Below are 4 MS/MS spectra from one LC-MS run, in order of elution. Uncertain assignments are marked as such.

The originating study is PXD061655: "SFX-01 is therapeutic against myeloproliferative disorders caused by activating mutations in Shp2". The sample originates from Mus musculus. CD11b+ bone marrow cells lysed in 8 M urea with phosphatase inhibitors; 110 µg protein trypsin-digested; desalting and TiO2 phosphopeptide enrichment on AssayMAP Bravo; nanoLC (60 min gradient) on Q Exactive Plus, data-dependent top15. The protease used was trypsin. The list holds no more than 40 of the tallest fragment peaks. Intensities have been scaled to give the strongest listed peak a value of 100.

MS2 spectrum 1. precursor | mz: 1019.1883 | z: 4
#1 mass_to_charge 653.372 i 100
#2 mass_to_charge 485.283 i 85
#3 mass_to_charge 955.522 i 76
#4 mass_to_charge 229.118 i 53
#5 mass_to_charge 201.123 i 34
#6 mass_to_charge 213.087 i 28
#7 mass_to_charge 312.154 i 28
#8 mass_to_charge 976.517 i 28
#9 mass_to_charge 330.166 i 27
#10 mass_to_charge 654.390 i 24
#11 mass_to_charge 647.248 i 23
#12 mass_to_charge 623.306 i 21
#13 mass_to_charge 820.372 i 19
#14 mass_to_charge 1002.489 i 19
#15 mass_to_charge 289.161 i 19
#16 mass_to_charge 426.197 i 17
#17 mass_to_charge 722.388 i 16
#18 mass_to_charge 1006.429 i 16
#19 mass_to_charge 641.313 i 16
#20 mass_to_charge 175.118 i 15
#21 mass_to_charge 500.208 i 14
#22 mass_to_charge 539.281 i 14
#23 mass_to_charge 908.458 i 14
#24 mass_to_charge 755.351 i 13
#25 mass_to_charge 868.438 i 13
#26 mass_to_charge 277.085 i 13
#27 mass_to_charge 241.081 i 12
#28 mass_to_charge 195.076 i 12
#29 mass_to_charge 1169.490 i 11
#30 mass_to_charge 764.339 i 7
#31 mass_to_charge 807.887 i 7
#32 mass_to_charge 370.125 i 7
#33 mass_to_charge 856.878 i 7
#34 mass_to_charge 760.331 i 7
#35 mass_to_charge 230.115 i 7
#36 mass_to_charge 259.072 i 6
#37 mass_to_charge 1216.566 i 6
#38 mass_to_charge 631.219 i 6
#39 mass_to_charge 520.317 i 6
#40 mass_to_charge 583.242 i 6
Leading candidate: VETPDVNLDQEEEIQM[Oxidation]ETDEGQGGVNGHADS[Phospho]PAPVNR isolated at M+1 - 90%
Elemental formula: C162H255N48O71PS
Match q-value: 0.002
Organism: Mus musculus
Precursor neutral mass: 4072.724 Da (M+1 peak)
Residues the ladder does not order: V1-E2, P4-V6, D9-E20, G21-Q22, G23-H28, A29-D30, P32-A33, P34-V35
Assigned peaks:
#1 mass_to_charge 653.372 i 100 id y6
#2 mass_to_charge 485.283 i 85 id y4
#3 mass_to_charge 955.522 i 76 id ?
#4 mass_to_charge 229.118 i 53 id b2
#5 mass_to_charge 201.123 i 34 id a2
#6 mass_to_charge 213.087 i 28 id int. PD
#7 mass_to_charge 312.154 i 28 id b3-H2O
#8 mass_to_charge 976.517 i 28 id ?
#9 mass_to_charge 330.166 i 27 id b3
#10 mass_to_charge 654.390 i 24 id ?
#11 mass_to_charge 647.248 i 23 id ?
#12 mass_to_charge 623.306 i 21 id b6-H2O
#13 mass_to_charge 820.372 i 19 id y7
#14 mass_to_charge 1002.489 i 19 id ?
#15 mass_to_charge 289.161 i 19 id y2
#16 mass_to_charge 426.197 i 17 id int. PDVN
#17 mass_to_charge 722.388 i 16 id y7-H3PO4
#18 mass_to_charge 1006.429 i 16 id y9
#19 mass_to_charge 641.313 i 16 id b6
#20 mass_to_charge 175.118 i 15 id y1
#21 mass_to_charge 500.208 i 14 id ?
#22 mass_to_charge 539.281 i 14 id int. PDVNL
#23 mass_to_charge 908.458 i 14 id y9-H3PO4
#24 mass_to_charge 755.351 i 13 id b7
#25 mass_to_charge 868.438 i 13 id b8
#26 mass_to_charge 277.085 i 13 id int. M[Oxidation]E
#27 mass_to_charge 241.081 i 12 id ?
#28 mass_to_charge 195.076 i 12 id ?
#29 mass_to_charge 1169.490 i 11 id ?
#30 mass_to_charge 764.339 i 7 id y15²⁺
#31 mass_to_charge 807.887 i 7 id y17-H3PO4²⁺
#32 mass_to_charge 370.125 i 7 id ?
#33 mass_to_charge 856.878 i 7 id y17²⁺
#34 mass_to_charge 760.331 i 7 id ?
#35 mass_to_charge 230.115 i 7 id ?
#36 mass_to_charge 259.072 i 6 id int. M[Oxidation]E-H2O
#37 mass_to_charge 1216.566 i 6 id ?
#38 mass_to_charge 631.219 i 6 id ?
#39 mass_to_charge 520.317 i 6 id ?
#40 mass_to_charge 583.242 i 6 id ?

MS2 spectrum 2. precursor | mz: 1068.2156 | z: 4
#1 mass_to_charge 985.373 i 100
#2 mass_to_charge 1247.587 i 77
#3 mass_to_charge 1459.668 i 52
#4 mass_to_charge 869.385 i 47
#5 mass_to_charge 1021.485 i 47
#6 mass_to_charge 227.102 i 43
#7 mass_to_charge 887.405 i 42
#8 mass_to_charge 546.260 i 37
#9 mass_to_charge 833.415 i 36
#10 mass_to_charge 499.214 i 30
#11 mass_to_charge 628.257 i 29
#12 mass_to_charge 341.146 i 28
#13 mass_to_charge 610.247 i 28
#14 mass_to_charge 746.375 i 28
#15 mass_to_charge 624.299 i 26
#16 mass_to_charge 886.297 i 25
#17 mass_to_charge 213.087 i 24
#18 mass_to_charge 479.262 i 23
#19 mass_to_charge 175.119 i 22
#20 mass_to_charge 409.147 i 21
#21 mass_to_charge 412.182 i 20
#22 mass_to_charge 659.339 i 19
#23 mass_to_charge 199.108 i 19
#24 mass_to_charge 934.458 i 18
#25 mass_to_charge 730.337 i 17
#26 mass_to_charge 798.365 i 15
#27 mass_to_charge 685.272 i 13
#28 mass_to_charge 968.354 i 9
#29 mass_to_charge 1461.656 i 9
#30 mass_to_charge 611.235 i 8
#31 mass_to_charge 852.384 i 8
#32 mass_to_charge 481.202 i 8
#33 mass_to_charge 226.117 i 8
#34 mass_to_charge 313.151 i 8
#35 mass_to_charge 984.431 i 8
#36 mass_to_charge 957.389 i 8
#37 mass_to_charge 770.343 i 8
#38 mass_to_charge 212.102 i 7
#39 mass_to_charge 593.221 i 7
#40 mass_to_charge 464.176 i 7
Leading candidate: HDSS[Phospho]PPNAVPNTADEGIADTLPENASEPDPESTSSLNQER isolated at M+1 - 70%; alternatively HDS[Phospho]SPPNAVPNTADEGIADTLPENASEPDPESTSSLNQER isolated at M+1 - 20%
Localization is not certain.
Organism: Mus musculus
Precursor neutral mass: 4268.833 Da (M+1 peak)
Assigned peaks under the best match:
#1 mass_to_charge 985.373 i 100 id b9
#2 mass_to_charge 1247.587 i 77 id y11
#3 mass_to_charge 1459.668 i 52 id y13
#4 mass_to_charge 869.385 i 47 id ?
#5 mass_to_charge 1021.485 i 47 id y9
#6 mass_to_charge 227.102 i 43 id int. PE
#7 mass_to_charge 887.405 i 42 id b9-H3PO4
#8 mass_to_charge 546.260 i 37 id y4
#9 mass_to_charge 833.415 i 36 id y7
#10 mass_to_charge 499.214 i 30 id int. PNTAD
#11 mass_to_charge 628.257 i 29 id int. PNTADE
#12 mass_to_charge 341.146 i 28 id int. PEN
#13 mass_to_charge 610.247 i 28 id ?
#14 mass_to_charge 746.375 i 28 id y6
#15 mass_to_charge 624.299 i 26 id y11²⁺
#16 mass_to_charge 886.297 i 25 id b8
#17 mass_to_charge 213.087 i 24 id int. PD
#18 mass_to_charge 479.262 i 23 id int. PPNAV
#19 mass_to_charge 175.119 i 22 id y1
#20 mass_to_charge 409.147 i 21 id b4-H3PO4
#21 mass_to_charge 412.182 i 20 id int. PENA
#22 mass_to_charge 659.339 i 19 id y5
#23 mass_to_charge 199.108 i 19 id int. PE-CO
#24 mass_to_charge 934.458 i 18 id y8
#25 mass_to_charge 730.337 i 17 id y13²⁺
#26 mass_to_charge 798.365 i 15 id ?
#27 mass_to_charge 685.272 i 13 id ?
#28 mass_to_charge 968.354 i 9 id b9-NH3
#29 mass_to_charge 1461.656 i 9 id ?
#30 mass_to_charge 611.235 i 8 id ?
#31 mass_to_charge 852.384 i 8 id ?
#32 mass_to_charge 481.202 i 8 id ?
#33 mass_to_charge 226.117 i 8 id ?
#34 mass_to_charge 313.151 i 8 id int. PNT
#35 mass_to_charge 984.431 i 8 id ?
#36 mass_to_charge 957.389 i 8 id ?
#37 mass_to_charge 770.343 i 8 id ?
#38 mass_to_charge 212.102 i 7 id int. PN
#39 mass_to_charge 593.221 i 7 id ?
#40 mass_to_charge 464.176 i 7 id ?

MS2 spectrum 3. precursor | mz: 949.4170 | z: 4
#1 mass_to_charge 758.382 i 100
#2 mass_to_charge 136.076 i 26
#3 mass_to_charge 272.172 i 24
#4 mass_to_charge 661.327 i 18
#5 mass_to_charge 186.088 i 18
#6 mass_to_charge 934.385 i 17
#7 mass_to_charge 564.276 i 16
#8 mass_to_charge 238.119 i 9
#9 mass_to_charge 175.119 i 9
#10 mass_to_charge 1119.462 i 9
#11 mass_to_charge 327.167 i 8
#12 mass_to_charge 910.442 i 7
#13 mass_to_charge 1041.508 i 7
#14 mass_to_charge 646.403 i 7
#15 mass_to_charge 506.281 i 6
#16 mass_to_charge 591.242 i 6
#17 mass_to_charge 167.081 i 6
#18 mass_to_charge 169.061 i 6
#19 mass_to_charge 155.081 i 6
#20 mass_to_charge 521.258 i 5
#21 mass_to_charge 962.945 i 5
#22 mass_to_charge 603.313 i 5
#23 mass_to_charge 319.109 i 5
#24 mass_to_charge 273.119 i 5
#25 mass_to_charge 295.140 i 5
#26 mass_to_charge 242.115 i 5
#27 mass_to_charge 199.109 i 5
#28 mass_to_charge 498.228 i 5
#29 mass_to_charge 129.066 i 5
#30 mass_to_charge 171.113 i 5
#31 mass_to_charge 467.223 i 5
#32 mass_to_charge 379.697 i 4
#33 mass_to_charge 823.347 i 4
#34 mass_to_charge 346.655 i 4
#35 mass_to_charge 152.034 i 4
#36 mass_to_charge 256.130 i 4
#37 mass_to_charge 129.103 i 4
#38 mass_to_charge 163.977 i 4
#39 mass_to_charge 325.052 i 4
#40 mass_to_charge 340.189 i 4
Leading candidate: GQPGSAYDGTGQPSAAYLSM[Oxidation]SQGAVANANST[Phospho]PPPYER isolated at M+1 - 40%; alternatively GQPGSAYDGTGQPSAAYLSM[Oxidation]SQGAVANANS[Phospho]TPPPYER isolated at M+1 - 30%; alternatively GQPGSAYDGTGQPS[Phospho]AAYLSM[Oxidation]SQGAVANANSTPPPYER isolated at M+1 - 5%; alternatively GQPGSAYDGTGQPSAAYLS[Phospho]M[Oxidation]SQGAVANANSTPPPYER isolated at M+1 - 5%
Localization is not certain.
Precursor neutral mass: 3793.639 Da (M+1 peak)
Assigned peaks under the best match:
#1 mass_to_charge 758.382 i 100 id y6
#2 mass_to_charge 136.076 i 26 id Imm-Y
#3 mass_to_charge 272.172 i 24 id ?
#4 mass_to_charge 661.327 i 18 id y5
#5 mass_to_charge 186.088 i 18 id b2
#6 mass_to_charge 934.385 i 17 id b10
#7 mass_to_charge 564.276 i 16 id y4
#8 mass_to_charge 238.119 i 9 id int. PSA-H2O
#9 mass_to_charge 175.119 i 9 id y1
#10 mass_to_charge 1119.462 i 9 id b12
#11 mass_to_charge 327.167 i 8 id int. PSAA
#12 mass_to_charge 910.442 i 7 id ?
#13 mass_to_charge 1041.508 i 7 id ?
#14 mass_to_charge 646.403 i 7 id ?
#15 mass_to_charge 506.281 i 6 id ?
#16 mass_to_charge 591.242 i 6 id int. PGSAYD
#17 mass_to_charge 167.081 i 6 id ?
#18 mass_to_charge 169.061 i 6 id b2-NH3
#19 mass_to_charge 155.081 i 6 id int. PG
#20 mass_to_charge 521.258 i 5 id ?
#21 mass_to_charge 962.945 i 5 id ?
#22 mass_to_charge 603.313 i 5 id int. PSAAYL
#23 mass_to_charge 319.109 i 5 id ?
#24 mass_to_charge 273.119 i 5 id int. SQG
#25 mass_to_charge 295.140 i 5 id ?
#26 mass_to_charge 242.115 i 5 id int. PGS
#27 mass_to_charge 199.109 i 5 id ?
#28 mass_to_charge 498.228 i 5 id b6
#29 mass_to_charge 129.066 i 5 id int. GA
#30 mass_to_charge 171.113 i 5 id int. AV
#31 mass_to_charge 467.223 i 5 id y3
#32 mass_to_charge 379.697 i 4 id y6²⁺
#33 mass_to_charge 823.347 i 4 id ?
#34 mass_to_charge 346.655 i 4 id ?
#35 mass_to_charge 152.034 i 4 id ?
#36 mass_to_charge 256.130 i 4 id int. PSA
#37 mass_to_charge 129.103 i 4 id ?
#38 mass_to_charge 163.977 i 4 id ?
#39 mass_to_charge 325.052 i 4 id ?
#40 mass_to_charge 340.189 i 4 id ?

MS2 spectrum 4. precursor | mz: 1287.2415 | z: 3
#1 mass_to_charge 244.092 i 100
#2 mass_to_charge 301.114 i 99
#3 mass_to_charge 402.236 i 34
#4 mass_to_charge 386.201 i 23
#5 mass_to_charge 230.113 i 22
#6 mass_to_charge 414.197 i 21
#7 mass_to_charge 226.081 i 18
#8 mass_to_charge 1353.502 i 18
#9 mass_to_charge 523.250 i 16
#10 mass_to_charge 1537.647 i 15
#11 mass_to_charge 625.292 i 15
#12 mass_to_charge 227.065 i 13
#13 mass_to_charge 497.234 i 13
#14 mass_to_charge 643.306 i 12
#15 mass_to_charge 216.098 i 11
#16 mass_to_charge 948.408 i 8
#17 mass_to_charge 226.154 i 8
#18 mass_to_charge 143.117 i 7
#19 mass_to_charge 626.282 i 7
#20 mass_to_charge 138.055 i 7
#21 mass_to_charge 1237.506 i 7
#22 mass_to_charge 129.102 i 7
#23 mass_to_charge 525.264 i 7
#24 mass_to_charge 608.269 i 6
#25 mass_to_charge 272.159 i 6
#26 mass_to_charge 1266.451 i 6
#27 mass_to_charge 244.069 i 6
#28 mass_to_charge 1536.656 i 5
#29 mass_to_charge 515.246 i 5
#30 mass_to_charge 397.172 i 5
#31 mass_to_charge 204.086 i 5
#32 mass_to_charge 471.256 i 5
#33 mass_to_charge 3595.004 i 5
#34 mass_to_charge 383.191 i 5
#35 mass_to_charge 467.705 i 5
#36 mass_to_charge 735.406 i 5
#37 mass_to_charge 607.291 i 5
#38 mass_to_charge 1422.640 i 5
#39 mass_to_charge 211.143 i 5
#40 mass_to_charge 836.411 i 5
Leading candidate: NEGITQPLPDSPKPM[Oxidation]GTDQAIDALSSDFTC[Carbamidomethyl]SS[Phospho]PTGK isolated at M+1 - 85%
Elemental formula: C158H253N42O64PS2
Organism: Mus musculus
Precursor neutral mass: 3858.703 Da (M+1 peak)
Residues the ladder does not order: N1-E2, P7-L24, S25-S32, P33-K36
Assigned peaks:
#1 mass_to_charge 244.092 i 100 id b2
#2 mass_to_charge 301.114 i 99 id b3
#3 mass_to_charge 402.236 i 34 id y4
#4 mass_to_charge 386.201 i 23 id a4
#5 mass_to_charge 230.113 i 22 id int. TQ
#6 mass_to_charge 414.197 i 21 id b4
#7 mass_to_charge 226.081 i 18 id b2-H2O
#8 mass_to_charge 1353.502 i 18 id y12
#9 mass_to_charge 523.250 i 16 id ?
#10 mass_to_charge 1537.647 i 15 id ?
#11 mass_to_charge 625.292 i 15 id b6-H2O
#12 mass_to_charge 227.065 i 13 id b2-NH3
#13 mass_to_charge 497.234 i 13 id b5-H2O
#14 mass_to_charge 643.306 i 12 id b6
#15 mass_to_charge 216.098 i 11 id a2
#16 mass_to_charge 948.408 i 8 id ?
#17 mass_to_charge 226.154 i 8 id int. PK
#18 mass_to_charge 143.117 i 7 id ?
#19 mass_to_charge 626.282 i 7 id b6-NH3
#20 mass_to_charge 138.055 i 7 id ?
#21 mass_to_charge 1237.506 i 7 id ?
#22 mass_to_charge 129.102 i 7 id y1-H2O
#23 mass_to_charge 525.264 i 7 id int. PDSPK
#24 mass_to_charge 608.269 i 6 id ?
#25 mass_to_charge 272.159 i 6 id int. GIT
#26 mass_to_charge 1266.451 i 6 id ?
#27 mass_to_charge 244.069 i 6 id ?
#28 mass_to_charge 1536.656 i 5 id ?
#29 mass_to_charge 515.246 i 5 id b5
#30 mass_to_charge 397.172 i 5 id b4-NH3
#31 mass_to_charge 204.086 i 5 id ?
#32 mass_to_charge 471.256 i 5 id y5-H3PO4
#33 mass_to_charge 3595.004 i 5 id ?
#34 mass_to_charge 383.191 i 5 id ?
#35 mass_to_charge 467.705 i 5 id ?
#36 mass_to_charge 735.406 i 5 id ?
#37 mass_to_charge 607.291 i 5 id ?
#38 mass_to_charge 1422.640 i 5 id ?
#39 mass_to_charge 211.143 i 5 id int. PL
#40 mass_to_charge 836.411 i 5 id b8-NH3